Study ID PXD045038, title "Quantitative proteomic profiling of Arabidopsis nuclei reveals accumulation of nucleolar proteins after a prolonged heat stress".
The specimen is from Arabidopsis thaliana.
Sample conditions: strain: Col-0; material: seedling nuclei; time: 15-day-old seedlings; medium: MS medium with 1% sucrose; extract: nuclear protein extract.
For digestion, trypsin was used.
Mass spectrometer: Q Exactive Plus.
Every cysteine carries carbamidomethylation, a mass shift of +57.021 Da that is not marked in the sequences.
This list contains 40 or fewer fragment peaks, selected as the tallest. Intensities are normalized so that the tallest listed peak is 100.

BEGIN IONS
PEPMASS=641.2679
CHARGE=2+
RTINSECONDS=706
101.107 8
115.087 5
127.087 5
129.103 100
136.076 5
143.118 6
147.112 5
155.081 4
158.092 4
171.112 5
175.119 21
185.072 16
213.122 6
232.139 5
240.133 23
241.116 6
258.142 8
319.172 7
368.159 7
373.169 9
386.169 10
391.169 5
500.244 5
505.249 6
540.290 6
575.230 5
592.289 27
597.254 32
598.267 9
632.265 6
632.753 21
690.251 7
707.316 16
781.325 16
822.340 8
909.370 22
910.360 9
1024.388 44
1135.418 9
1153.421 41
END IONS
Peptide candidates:
- KEDSDDSWSGR: firm
Modified residues: none
Chemical formula: C51H76N16O23
Precursor mass error: -4.4 ppm
Cleavages seen: 10 of 10
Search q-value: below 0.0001
Residues the ladder does not order: none
Matched peaks: a1 (101.107), y1-17 (158.092), y1 (175.119), y2 (232.139), b2-18 (240.133), b2-17 (241.116), b2 (258.142), y3 (319.172), b3 (373.169), y4 (505.249), b5 (575.230), y5 (592.289), parent-18^2 (632.265), parent-17^2 (632.753), b6 (690.251), y6 (707.316), y7 (822.340), y8 (909.370), y9 (1024.388), y10-18 (1135.418), y10 (1153.421)